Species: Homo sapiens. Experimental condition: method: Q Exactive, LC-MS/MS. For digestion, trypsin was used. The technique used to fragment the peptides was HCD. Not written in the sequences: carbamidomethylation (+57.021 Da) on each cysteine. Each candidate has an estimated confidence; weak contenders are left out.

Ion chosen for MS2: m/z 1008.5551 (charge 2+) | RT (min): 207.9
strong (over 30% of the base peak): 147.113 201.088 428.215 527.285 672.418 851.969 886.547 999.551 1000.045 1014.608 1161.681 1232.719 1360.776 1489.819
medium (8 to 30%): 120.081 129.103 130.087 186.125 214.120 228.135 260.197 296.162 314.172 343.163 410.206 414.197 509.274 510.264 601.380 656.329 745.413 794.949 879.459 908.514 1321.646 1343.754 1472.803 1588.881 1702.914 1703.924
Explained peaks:
F immonium	120.081
y1-H2O	129.103
y1-NH3	130.087
y1	147.113
int NV-CO	186.125
b2	201.088
int NV	214.120
int IN	228.135
y2	260.197
b3-H2O	296.162
b3	314.172
int NVE	343.163
b4-H2O	410.206
b4	428.215
b5-H2O	509.274
b5-NH3	510.264
b5	527.285
y5	601.380
b6	656.329
y6	672.418
y13(2+)	745.413
y14(2+)	794.949
y15(2+)	851.969
y8	886.547
y16(2+)	908.514
precursor-H2O(2+)	999.551
precursor-NH3(2+)	1000.045
y9	1014.608
y10	1161.681
y11	1232.719
y12-NH3	1343.754
y12	1360.776
y13-NH3	1472.803
y13	1489.819
y14	1588.881
Candidates, best first:
* EAINVEQAFQTIARNALK (99%)
Mods: none; Formula: C88H146N26O28; Intensity explained: 93%; Protein: Ras-related protein Rab-7a (RAB7A, P51149); Position in protein: 158-175; Species: Homo sapiens; Precursor neutral mass: 2015.096 Da; Residues whose order the peaks leave open: E1-A2, T11-I12, R14-A16